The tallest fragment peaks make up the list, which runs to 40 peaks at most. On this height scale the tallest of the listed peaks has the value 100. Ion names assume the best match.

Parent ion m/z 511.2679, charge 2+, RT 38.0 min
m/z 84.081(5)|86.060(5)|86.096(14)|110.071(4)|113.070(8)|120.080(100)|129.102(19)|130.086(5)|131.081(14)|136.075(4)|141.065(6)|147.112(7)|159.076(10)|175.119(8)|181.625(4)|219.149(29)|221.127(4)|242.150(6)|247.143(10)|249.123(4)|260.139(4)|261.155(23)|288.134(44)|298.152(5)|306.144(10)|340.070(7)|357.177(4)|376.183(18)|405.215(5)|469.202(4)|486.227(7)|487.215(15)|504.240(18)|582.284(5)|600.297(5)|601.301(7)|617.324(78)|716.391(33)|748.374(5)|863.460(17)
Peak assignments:
| m/z | ion |
|---|---|
| 147.112 | y1 |
| 261.155 | y2 |
| 376.183 | y3 |
| 504.240 | y4 |
| 617.324 | y5 |
| 716.391 | y6 |
| 863.460 | y7 |
| 159.076 | b2 |
| 306.144 | b3 |
| 405.215 | b4 |
| 129.102 | y1-H2O |
| 130.086 | y1-NH3 |
| 486.227 | y4-H2O |
| 487.215 | y4-NH3 |
| 600.297 | y5-NH3 |
| 141.065 | b2-H2O |
| 288.134 | b3-H2O |
| 131.081 | a2 |
| 219.149 | internal FV-CO |
| 221.127 | internal TF-CO |
| 242.150 | internal LQ |
| 247.143 | internal FV |
| 249.123 | internal TF |
| 357.177 | internal LQD |
| 84.081 | K-NH3 immonium |
| 86.096 | L/I immonium |
| 120.080 | F immonium |
Possible identities:
1. GTFVLQDNK (prob. 0.99)
Molecular formula: C45H72N12O15
Calculated mass: 1020.5240 Da
Share of listed intensity explained: 88%
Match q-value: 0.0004
Precursor neutral mass: 1020.521 Da
Stretches of unproven order: G1-T2

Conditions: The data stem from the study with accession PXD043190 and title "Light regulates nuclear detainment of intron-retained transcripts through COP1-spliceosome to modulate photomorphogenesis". The sample was sourced from Arabidopsis thaliana. Sample conditions: genotype: DCS3 overexpression (HA tag); treatment: immunoprecipitation bait DCS3 (HA tag). The digest was prepared with trypsin. Mass spectrometer: Orbitrap Fusion. Fragmentation method: HCD.